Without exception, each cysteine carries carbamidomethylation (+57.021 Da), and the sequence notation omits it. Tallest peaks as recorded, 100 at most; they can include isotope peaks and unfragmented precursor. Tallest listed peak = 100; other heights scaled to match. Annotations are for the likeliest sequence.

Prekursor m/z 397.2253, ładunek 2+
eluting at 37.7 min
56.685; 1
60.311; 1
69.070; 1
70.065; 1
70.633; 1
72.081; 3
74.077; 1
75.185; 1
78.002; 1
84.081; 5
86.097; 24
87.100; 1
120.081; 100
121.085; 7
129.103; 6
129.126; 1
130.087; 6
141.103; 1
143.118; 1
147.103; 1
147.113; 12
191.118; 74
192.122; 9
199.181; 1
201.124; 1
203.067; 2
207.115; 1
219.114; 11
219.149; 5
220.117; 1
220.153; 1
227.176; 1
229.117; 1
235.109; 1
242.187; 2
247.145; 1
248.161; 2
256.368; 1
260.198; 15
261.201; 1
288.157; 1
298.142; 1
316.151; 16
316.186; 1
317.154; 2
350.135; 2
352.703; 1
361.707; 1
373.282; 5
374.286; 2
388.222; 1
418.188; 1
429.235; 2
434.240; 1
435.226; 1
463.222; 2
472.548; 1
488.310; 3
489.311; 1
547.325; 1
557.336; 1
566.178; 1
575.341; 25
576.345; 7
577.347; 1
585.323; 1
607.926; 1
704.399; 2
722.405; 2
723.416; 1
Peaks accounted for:
120.081,F immonium
191.118,a2
575.341,y5
86.097,L/I immonium
316.151,int(SDI)
260.198,y2
147.113,y1
219.114,b2
192.122,a2 iso1
121.085,F immonium iso1
576.345,y5 iso1
130.087,y1-NH3
129.103,y1-H2O
373.282,y3
84.081,K-NH3 immonium
488.310,y4
242.187,y2-H2O
374.286,y3 iso1
317.154,int(SDI) iso1
350.135,int(FSD)
429.235,int(SDIL)
203.067,int(SD)
722.405,y6
463.222,int(FSDI)
704.399,y6-H2O
220.117,b2 iso1
201.124,int(DI-CO)
199.181,int(IL-CO)
261.201,y2 iso1
361.707,y6^2
87.100,L/I immonium iso1
352.703,y6-H2O^2
227.176,int(IL)
235.109,int(FS)
489.311,y4 iso1
557.336,y5-H2O
207.115,int(FS-CO)
577.347,y5 iso2
388.222,parent-H2O^2
229.117,int(DI)
298.142,int(SDI-H2O)
Top hit: AFSDILK
Confidence: high, 99%
Modifications: none
Calculated mass: 792.4382 Da
Error: -2.7 ppm
Explained intensity: 92%
Bonds covered: 6 of 6
Observed mass: 792.436 Da
Order not fixed by the main ion series: none

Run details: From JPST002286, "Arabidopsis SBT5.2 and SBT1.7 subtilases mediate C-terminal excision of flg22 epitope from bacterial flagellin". Conditions of this sample: organism: Arabidopsis thaliana; strain: Columbia; material: submerged culture medium; genotype: wild type; medium: B5 liquid medium with 1% sucrose; extract: Lys-C/trypsin digest. Enzyme used for proteolysis: trypsin. Instrument: Q Exactive (fragmentation by HCD).